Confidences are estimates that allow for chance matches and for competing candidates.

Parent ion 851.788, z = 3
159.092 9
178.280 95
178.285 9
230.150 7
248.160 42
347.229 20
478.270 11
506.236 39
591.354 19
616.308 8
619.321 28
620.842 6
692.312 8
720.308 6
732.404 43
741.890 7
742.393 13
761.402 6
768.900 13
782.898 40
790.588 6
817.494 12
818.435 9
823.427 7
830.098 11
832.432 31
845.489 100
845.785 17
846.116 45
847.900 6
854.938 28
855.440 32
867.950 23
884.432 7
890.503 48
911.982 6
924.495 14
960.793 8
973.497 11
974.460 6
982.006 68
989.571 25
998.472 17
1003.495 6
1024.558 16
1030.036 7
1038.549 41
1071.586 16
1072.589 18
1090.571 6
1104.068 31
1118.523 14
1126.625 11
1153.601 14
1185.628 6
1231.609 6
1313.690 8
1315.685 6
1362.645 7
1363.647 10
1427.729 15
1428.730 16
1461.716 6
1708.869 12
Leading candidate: RYADIIIPEGGQNHVAIDLMVTK
Conf.: secure
Calculated mass: 2552.3421 Da
Explained intensity: 76%
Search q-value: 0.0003
Protein: Uridine kinase (udk, O32033)
Protein positions: 178-200
Species: Bacillus subtilis
Neutral mass: 2552.342 Da
Residues the ladder does not order: R1-D4, P8-E9, T22-K23
Annotated peaks: y2-H2O 230.150; y2 248.160; y3 347.229; y4 478.270; b4 506.236; y5 591.354; b5 619.321; y11²⁺ 620.842; b6 732.404; y14²⁺ 741.890; b14²⁺ 782.898; a7 817.494; b15-H2O²⁺ 823.427; b15²⁺ 832.432; b7 845.489; precursor-H2O³⁺ 845.785; precursor-NH3³⁺ 846.116; y16²⁺ 854.938; y16²⁺ M+1 855.440; b16²⁺ 867.950; y8 890.503; b17²⁺ 924.495; b18-NH3²⁺ 973.497; b18²⁺ 982.006; y9 989.571; y19²⁺ 1024.558; b19-NH3²⁺ 1030.036; b19²⁺ 1038.549; b9 1071.586; b9 M+1 1072.589; b20²⁺ 1104.068; y10 1126.625; b21²⁺ 1153.601; b11 1185.628; b12 1313.690; b13 1427.729; b13 M+1 1428.730; y16 1708.869

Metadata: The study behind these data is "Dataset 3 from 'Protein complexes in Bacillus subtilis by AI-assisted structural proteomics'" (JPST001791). The sample was sourced from Bacillus subtilis subsp. subtilis str. 168. Sample details: strain: 168; material: cells, soluble proteome; treatment: in-cell crosslinking with DSSO; extract: crosslinked peptides enriched by cation exchange and size exclusion chromatography. The protease used was trypsin. Data were collected on Orbitrap Fusion Lumos.